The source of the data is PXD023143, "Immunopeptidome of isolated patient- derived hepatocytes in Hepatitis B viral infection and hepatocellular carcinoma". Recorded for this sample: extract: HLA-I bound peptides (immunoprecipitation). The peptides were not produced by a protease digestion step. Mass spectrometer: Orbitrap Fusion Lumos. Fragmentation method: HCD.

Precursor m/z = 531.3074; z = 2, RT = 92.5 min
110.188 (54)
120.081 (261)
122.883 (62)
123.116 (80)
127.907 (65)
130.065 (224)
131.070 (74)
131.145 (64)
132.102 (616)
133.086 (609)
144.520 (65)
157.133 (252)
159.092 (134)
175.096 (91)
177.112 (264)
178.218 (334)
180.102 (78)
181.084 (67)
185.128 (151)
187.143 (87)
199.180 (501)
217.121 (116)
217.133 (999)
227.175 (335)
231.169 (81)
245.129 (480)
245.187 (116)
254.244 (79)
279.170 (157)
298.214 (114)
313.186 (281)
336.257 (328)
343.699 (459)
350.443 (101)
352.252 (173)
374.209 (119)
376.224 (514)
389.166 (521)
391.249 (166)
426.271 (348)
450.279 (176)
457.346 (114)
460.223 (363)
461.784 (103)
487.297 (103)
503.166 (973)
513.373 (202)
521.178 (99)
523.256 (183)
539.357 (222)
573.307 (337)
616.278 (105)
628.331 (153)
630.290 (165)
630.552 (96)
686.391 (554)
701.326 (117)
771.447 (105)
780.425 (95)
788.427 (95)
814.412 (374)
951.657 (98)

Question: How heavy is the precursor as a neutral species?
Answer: First m/z − 1.00728, then × 2: 1060.600 Da.

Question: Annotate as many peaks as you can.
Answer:
132.102: y1
686.391: b6
376.224: y3
199.180: a2
460.223: int(AQIM(ox))
426.271: b4
227.175: b2
313.186: int(LAQ)
120.081: immonium F
539.357: b5
523.256: y4
279.170: y2
298.214: b3

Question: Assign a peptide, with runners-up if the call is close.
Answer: ILAQIM(ox)PFL (confidence 99%)